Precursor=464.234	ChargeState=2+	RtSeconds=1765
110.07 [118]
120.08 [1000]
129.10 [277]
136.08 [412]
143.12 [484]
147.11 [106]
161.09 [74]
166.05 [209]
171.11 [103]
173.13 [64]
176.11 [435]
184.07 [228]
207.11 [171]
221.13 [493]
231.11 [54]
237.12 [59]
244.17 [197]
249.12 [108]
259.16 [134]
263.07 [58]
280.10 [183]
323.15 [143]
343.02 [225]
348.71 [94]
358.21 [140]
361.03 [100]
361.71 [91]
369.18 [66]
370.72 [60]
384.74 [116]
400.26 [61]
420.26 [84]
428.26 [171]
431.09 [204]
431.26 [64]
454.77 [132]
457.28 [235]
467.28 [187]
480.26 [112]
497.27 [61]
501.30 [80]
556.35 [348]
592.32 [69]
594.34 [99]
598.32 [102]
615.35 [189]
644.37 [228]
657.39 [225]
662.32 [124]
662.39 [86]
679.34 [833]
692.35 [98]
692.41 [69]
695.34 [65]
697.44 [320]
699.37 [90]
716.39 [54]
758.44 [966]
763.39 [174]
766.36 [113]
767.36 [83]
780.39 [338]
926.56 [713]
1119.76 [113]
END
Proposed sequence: FTSKALNM(ox), 98%
Monoisotopic mass: 926.4532 Da
Cleavages seen: 5 of 7
Neutral mass: 926.453 Da
Order not fixed by the main ion series: K4-L6
Assignments: imm(F) (120.08); y_1 (166.05); a_2 (221.13); b_2-H2O (231.11); b_2 (249.12); y_2-NH3 (263.07); y_2 (280.10); int(SKAL) (400.26); y_5 (592.32); y_6-CH4SO (615.35); y_6-NH3 (662.32); y_6 (679.34); y_7-CH4SO (716.39); y_7 (780.39)
Probably co-isolated: AVTTVVNPK, 2+, precursor 464.78. Ions: y_1 (147.11); b_2 (171.11); y_2 (244.17); y_3 (358.21); y_4 (457.28); y_5 (556.35); y_6 (657.39); y_7 (758.44)

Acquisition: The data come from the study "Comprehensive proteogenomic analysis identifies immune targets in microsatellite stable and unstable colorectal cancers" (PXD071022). Source species: Homo sapiens. Sample details: material: primary tumor tissue (colon); clinical group: gastrointestinal stromal tumor; extract: HLA class I peptides (W6/32 immunoprecipitation). These peptides were analyzed without prior protease digestion. Data were collected on Orbitrap Ascend.